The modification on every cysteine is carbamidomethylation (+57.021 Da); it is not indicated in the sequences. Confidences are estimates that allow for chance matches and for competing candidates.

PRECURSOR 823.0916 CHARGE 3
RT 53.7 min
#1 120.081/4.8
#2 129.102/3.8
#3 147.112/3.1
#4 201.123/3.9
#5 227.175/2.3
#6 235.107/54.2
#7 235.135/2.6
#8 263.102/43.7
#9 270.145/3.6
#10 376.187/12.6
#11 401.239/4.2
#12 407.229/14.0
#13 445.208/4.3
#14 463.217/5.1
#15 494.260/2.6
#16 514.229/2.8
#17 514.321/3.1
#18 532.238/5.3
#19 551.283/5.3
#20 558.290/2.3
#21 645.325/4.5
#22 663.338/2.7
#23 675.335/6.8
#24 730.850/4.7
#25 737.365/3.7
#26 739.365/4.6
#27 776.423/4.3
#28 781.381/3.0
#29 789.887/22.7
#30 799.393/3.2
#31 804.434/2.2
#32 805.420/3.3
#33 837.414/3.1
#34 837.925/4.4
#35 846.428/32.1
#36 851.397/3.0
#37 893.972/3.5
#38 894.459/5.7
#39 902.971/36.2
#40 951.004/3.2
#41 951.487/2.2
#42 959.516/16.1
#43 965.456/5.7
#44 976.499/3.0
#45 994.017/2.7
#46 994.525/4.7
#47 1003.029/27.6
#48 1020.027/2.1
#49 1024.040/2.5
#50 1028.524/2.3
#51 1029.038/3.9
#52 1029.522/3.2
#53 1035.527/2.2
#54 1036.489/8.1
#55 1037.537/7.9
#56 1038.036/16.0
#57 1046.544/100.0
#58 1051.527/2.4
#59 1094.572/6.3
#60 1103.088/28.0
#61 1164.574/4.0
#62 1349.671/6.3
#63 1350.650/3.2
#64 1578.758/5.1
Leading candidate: DFISSLLLTQGQKANNWGSPYK
Estimated confidence: 0.99
Could also be: n/a
Modifications: none | Chemical formula: C112H171N29O34 | Calculated mass: 2466.2543 Da | Matched intensity: 92% | Order not fixed by the main ion series: D1-F2, G11-Q12, P20-Y21
Interpreted peaks:
F immonium: 120.081
y1-H2O: 129.102
y1: 147.112
int IS: 201.123
int LL: 227.175
a2: 235.107
b2: 263.102
b3: 376.187
int ISSL: 401.239
y3: 407.229
b4-H2O: 445.208
b4: 463.217
y4: 494.260
b5-H2O: 532.238
y5: 551.283
b6-H2O: 645.325
b6: 663.338
y12²⁺: 675.335
y13-NH3²⁺: 730.850
y6: 737.365
y13²⁺: 739.365
b7: 776.423
y14-NH3²⁺: 781.381
y14²⁺: 789.887
y15-H2O²⁺: 837.414
y15-NH3²⁺: 837.925
y15²⁺: 846.428
y7: 851.397
y16-H2O²⁺: 893.972
y16-NH3²⁺: 894.459
y16²⁺: 902.971
y17-NH3²⁺: 951.004
y17²⁺: 959.516
y8: 965.456
y18-H2O²⁺: 994.017
y18-NH3²⁺: 994.525
y18²⁺: 1003.029
y9: 1036.489
y19-H2O²⁺: 1037.537
y19-NH3²⁺: 1038.036
y19²⁺: 1046.544
y20-NH3²⁺: 1094.572
y20²⁺: 1103.088
y10: 1164.574
y12: 1349.671
y14: 1578.758

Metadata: Experimental condition: run type: standard. The method of fragmentation was HCD. Sample: chemically synthesised peptides.